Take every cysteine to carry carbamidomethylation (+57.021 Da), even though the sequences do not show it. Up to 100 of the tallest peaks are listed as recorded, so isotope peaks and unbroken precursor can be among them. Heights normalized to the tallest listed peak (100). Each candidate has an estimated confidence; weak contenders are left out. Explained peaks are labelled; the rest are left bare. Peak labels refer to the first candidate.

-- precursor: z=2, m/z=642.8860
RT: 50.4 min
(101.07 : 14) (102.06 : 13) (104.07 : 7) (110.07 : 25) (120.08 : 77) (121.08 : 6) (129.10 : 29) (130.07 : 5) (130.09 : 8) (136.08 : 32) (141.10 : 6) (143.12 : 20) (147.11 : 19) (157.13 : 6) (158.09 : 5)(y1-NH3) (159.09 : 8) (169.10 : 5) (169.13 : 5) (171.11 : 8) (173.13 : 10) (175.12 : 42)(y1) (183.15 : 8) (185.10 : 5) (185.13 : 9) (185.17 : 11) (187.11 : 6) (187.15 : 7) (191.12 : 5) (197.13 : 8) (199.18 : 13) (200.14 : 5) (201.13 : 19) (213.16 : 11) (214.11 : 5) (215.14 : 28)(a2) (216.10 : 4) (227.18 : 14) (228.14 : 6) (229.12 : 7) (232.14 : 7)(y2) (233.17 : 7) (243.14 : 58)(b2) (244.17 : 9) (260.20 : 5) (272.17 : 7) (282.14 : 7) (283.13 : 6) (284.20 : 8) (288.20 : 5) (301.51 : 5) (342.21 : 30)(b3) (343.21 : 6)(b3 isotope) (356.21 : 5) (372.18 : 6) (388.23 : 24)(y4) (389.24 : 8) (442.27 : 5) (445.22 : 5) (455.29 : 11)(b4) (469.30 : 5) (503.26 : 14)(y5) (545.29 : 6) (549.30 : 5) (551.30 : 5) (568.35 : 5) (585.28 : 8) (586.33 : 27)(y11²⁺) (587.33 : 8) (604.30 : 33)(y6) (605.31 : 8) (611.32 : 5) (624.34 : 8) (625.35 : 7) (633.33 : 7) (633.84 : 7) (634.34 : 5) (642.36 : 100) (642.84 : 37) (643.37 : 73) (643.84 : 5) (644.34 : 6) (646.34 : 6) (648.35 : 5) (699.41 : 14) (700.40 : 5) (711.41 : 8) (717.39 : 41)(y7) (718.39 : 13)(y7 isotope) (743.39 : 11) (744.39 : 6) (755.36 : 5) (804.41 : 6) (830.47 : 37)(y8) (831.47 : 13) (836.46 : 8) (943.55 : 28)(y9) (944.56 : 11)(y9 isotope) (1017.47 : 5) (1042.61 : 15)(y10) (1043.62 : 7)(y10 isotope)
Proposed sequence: LQ[Deamidated]VLLLTDGVGR
Reliability: firm, 99%
Other candidates: nothing close
Modifications: deamidation on Q2
Molecular formula: C57H101N15O18
Calculated mass: 1283.7449 Da
Precursor mass error: +9.8 ppm
Cleavages seen: 10 of 11
Source protein: Cubilin (CUBN, O60494)
Position in protein: 1366-1377
Species: Homo sapiens
Precursor neutral mass: 1283.757 Da
Order not shown by the fragments: G9-V10

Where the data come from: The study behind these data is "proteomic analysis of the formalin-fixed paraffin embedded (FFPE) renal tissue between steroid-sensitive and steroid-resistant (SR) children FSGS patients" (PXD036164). Biological source: Homo sapiens. Recorded for this sample: material: kidney biopsy, formalin-fixed paraffin-embedded; clinical group: focal segmental glomerulosclerosis (children). Proteins were cut into peptides with trypsin. Acquired on Q Exactive HF with HCD.